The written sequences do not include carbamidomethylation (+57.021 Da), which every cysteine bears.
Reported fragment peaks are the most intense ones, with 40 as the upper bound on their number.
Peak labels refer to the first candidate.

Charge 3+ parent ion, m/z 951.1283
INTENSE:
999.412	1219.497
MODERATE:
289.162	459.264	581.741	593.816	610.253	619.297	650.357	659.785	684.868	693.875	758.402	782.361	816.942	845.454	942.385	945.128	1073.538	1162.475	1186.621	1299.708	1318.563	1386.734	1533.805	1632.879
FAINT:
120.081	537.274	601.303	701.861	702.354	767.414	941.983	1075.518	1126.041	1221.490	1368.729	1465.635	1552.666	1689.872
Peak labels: 120.08 [imm F], 289.16 [y3], 459.26 [y5], 537.27 [b11++], 581.74 [y10++], 593.82 [b12++], 601.30 [b6], 610.25 [y11++], 619.30 [y6], 650.36 [b13++], 659.79 [y12++], 684.87 [b14-H2O++], 693.88 [b14++], 702.35 [b7], 758.40 [b15-H2O++], 767.41 [b15++], 782.36 [y7], 816.94 [b16++], 845.45 [b17++], 942.39 [y8], 945.13 [prec-H2O+++], 999.41 [y9], 1073.54 [b11], 1075.52 [y20++], 1126.04 [y21++], 1162.48 [y10], 1186.62 [b12], 1219.50 [y11], 1299.71 [b13], 1318.56 [y12], 1368.73 [b14-H2O], 1386.73 [b14], 1465.64 [y13], 1533.81 [b15], 1552.67 [y14], 1632.88 [b16]
Putative IDs:
* AMVEAVTGRSAILSFVGYGCYCGLGGR (very strong)
Modifications: only the fixed ones
Calculated monoisotopic mass: 2850.3615 Da
Matched intensity: 96%

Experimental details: Sample details: run type: standard. Precursors were fragmented using HCD. The sample consists of synthetic peptides.